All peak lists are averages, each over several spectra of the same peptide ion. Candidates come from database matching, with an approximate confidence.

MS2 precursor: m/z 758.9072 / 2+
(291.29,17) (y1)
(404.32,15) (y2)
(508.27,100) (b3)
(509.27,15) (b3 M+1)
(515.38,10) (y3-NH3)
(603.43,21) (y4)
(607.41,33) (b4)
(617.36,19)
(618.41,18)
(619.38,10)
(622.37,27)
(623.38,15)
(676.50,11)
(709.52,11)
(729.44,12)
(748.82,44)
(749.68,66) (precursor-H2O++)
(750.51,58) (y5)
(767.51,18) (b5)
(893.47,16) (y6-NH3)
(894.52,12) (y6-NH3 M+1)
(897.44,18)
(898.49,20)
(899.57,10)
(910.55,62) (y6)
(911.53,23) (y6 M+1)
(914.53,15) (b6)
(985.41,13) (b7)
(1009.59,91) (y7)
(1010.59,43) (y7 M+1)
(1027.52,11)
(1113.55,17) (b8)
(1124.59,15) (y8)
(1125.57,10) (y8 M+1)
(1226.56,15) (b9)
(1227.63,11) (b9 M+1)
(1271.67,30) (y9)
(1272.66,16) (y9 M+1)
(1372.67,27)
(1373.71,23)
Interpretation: [iTRAQ4plex]-TFDVC[Carbamidomethyl]FAQLK[iTRAQ4plex]
Confidence: 0.99
Formula: C64[13C]6H109N15[15N]2O18S; Calculated mass: 1515.7999 Da; Cleavages seen: 9 of 9; From protein: Triosephosphate isomerase, chloroplastic (TIM, Q9SKP6); Position in protein: 199-208

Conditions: Species: Arabidopsis thaliana. The method of fragmentation was CID. Fragments were measured at unit resolution, so match them within 0.5 m/z.